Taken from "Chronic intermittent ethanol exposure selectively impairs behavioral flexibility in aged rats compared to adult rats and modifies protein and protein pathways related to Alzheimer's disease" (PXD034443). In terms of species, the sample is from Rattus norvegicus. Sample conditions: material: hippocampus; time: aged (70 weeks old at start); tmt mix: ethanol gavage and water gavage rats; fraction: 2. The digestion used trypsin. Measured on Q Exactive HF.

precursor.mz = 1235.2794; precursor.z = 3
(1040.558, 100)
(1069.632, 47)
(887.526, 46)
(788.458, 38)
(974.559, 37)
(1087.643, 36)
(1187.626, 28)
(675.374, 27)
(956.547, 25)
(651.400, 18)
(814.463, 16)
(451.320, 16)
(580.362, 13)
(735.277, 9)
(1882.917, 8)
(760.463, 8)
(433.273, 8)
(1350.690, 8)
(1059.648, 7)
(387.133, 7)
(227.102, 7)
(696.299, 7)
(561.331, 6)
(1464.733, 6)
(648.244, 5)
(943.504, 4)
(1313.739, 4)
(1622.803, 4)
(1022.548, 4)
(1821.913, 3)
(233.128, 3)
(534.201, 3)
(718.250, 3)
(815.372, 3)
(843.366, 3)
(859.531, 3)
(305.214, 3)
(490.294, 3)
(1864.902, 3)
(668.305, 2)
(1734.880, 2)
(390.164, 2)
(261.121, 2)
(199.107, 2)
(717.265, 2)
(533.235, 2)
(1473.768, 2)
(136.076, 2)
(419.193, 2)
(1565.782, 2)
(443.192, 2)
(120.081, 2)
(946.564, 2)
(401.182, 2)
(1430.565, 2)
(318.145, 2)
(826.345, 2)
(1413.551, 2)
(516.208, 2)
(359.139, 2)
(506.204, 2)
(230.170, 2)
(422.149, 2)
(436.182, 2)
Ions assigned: Imm-F 120.081 | Imm-Y 136.076 | internal PE-28 199.107 | internal PE 227.102 | internal PY-28 233.128 | internal PY 261.121 | cleaved tag 305.214 | internal PYG 318.145 | internal PEC(cam) 387.133 | internal PEY 390.164 | internal PYGT 419.193 | internal C(cam)FN 422.149 | b_1 433.273 | internal YGTN 436.182 | y_1 451.320 | b_2 490.294 | internal PYGTN 533.235 | internal PEC(cam)F 534.201 | b_3 561.331 | y_2 580.362 | internal PEC(cam)FN 648.244 | y_3 651.400 | b_4 675.374 | internal PYGTNY 696.299 | internal PEC(cam)FNS 735.277 | a_5 760.463 | b_5 788.458 | y_4 814.463 | a_6 859.531 | b_6 887.526 | y_5 943.504 | a_7 946.564 | b_7-18 956.547 | b_7 974.559 | y_6-18 1022.548 | y_6 1040.558 | a_8 1059.648 | b_8-18 1069.632 | b_8 1087.643 | y_7 1187.626 | b_10 1313.739 | y_8 1350.690 | y_9 1464.733 | b_11 1473.768 | y_10 1565.782 | y_11 1622.803 | b_13 1734.880 | b_14 1821.913 | y_13-18 1864.902 | y_13 1882.917
Best match: (tmtpro)-QGANIVSLPEC(cam)FNSPYGTNYFPEYAEK(tmtpro)
Confidence in the match: 99%
Lower-ranked matches: none close
PTMs: a TMTpro tag on the N-terminus, carbamidomethylation on C11 and a TMTpro tag on K27; Chemical formula: C156[13C]14H249N35[15N]4O51S; Theoretical neutral mass: 3702.8161 Da; Precursor mass error: +0.1 ppm; Intensity explained: 95%; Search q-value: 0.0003; Protein's organism: Rattus norvegicus; Residues the ladder does not order: P9-E10, F12-N13, P15-Y16